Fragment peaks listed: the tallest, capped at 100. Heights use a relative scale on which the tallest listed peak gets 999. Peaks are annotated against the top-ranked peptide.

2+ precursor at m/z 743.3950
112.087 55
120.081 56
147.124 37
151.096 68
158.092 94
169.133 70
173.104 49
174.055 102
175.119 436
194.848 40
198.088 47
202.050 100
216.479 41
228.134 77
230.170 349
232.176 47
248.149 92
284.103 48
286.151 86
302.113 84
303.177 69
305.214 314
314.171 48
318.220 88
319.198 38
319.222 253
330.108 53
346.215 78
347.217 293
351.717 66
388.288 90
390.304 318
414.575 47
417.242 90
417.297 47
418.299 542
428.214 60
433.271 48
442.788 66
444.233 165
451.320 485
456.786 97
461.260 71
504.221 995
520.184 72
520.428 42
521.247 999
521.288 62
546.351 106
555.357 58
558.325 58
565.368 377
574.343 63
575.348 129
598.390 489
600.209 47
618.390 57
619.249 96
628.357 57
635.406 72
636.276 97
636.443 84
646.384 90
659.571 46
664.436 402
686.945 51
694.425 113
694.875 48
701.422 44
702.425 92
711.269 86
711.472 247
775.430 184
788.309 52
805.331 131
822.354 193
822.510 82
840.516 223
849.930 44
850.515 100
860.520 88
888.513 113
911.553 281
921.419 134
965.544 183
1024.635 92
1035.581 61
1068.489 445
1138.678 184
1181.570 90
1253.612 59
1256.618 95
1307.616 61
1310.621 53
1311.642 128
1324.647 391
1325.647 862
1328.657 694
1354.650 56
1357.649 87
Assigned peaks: 112.087: immonium R-17 | 120.081: immonium F | 158.092: y1-17 | 175.119: y1 | 286.151: y2-17 | 303.177: y2 | 305.214: intact tag | 390.304: a1 | 418.299: b1 | 504.221: y3-17 | 520.184: internal WDW(diox) | 521.247: y3 | 565.368: b2 | 619.249: y4-17 | 636.276: y4 | 636.443: a3 | 664.436: b3 | 805.331: y5-17 | 822.354: y5 | 850.515: b4 | 921.419: y6 | 965.544: b5 | 1068.489: y7
Proposed sequence: (tmtpro)-IFVWDW(diox)QR, 90%
Cleavages seen: 7 of 7; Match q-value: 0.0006

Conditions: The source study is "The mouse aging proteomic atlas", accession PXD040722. Sample: Mus musculus. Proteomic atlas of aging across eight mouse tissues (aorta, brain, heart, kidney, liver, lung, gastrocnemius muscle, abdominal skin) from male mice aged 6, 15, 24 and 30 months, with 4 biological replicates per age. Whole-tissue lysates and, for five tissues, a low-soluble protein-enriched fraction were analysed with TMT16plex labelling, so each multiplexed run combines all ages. Conditions of this sample: strain: C57BL/6J; genotype: wild type; mixed in run: ages 6, 15, 24 and 30 months. Peptides were generated by digestion with trypsin. Spectrometer: Orbitrap Fusion Lumos.